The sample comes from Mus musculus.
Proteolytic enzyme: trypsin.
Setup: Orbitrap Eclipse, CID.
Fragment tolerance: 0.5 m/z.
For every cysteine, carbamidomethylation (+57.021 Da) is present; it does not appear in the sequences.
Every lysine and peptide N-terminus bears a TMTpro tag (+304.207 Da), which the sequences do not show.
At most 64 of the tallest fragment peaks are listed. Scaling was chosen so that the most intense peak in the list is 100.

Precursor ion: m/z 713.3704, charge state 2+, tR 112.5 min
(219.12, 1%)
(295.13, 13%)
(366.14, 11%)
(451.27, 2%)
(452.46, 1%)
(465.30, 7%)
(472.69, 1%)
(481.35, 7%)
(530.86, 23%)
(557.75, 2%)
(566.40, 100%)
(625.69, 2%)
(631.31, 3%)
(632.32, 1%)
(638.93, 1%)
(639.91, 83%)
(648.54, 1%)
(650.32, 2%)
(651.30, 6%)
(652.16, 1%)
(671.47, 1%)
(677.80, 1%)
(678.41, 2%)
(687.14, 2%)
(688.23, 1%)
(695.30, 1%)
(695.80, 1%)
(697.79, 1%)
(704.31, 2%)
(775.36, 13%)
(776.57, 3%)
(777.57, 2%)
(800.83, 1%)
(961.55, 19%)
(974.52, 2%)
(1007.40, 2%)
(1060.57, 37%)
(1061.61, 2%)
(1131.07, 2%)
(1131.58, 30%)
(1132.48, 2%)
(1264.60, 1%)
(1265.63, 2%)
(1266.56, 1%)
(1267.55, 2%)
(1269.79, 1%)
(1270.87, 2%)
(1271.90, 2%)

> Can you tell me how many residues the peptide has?
Length: 10 residues.

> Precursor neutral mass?
Result 1424.726 Da; calc: (m/z − 1.00728) × 2.

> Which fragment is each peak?
y_2 (295.13), y_3 (366.14), y_4 (465.30), y_5 (651.30), b_5 (775.36), b_6 (961.55), b_7 (1060.57), b_8 (1131.58), y_5 13C (652.16), b_7 13C (1061.61), b_8 13C (1132.48)

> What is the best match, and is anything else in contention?
VENGAWVAFE, secure, 99%